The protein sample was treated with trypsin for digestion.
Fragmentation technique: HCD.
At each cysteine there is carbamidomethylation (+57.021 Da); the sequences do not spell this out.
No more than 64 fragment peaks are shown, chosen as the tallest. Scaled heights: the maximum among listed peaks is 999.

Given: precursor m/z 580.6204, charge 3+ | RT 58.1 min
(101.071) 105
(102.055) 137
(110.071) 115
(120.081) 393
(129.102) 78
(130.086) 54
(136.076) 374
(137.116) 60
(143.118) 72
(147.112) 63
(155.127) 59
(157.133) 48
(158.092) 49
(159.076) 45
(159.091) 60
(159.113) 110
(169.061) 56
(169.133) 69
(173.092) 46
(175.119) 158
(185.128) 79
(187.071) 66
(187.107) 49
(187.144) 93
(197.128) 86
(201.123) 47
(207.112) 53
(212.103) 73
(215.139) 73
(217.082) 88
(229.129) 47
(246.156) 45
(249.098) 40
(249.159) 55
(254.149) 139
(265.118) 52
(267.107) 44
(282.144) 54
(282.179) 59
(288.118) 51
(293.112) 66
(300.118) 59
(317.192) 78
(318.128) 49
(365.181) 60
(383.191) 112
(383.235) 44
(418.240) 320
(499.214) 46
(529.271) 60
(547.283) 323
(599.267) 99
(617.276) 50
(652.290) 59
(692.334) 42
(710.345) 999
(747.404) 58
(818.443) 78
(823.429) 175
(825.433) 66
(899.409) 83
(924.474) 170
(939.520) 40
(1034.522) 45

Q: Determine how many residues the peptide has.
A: It has 16 residues.

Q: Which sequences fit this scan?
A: EGITDTAQTIYETAAR (confident, 99%)

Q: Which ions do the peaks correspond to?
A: 710.345 y6, 136.076 immonium Y, 547.283 y5, 418.240 y4, 823.429 y7, 924.474 y8, 175.119 y1, 102.055 a1, 383.191 b4-H2O, 101.071 immonium Q, 599.267 b6-H2O, 187.144 internal IT-CO, 217.082 internal TD, 197.128 internal IT-H2O, 899.409 b9-H2O, 317.192 y3, 215.139 internal IT, 293.112 internal YE, 187.071 b2, 529.271 y5-H2O, 300.118 internal TDT-H2O, 169.061 b2-H2O, 282.144 b3-H2O, 265.118 internal YE-CO, 288.118 internal DTA, 617.276 b6, 158.092 y1-NH3, 318.128 internal TDT, 229.129 y2-NH3, 173.092 internal TA, 159.076 a2, 1034.522 y9-H2O, 246.156 y2, 692.334 y6-H2O

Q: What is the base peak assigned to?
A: m/z 710.345 is labelled y6, which refers to the last 6 residues (YETAAR), charge 1+.

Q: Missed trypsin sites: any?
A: No site was missed.

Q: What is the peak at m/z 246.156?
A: The signal at m/z 246.156 corresponds to y2, namely the last 2 residues (AR), charge 1+.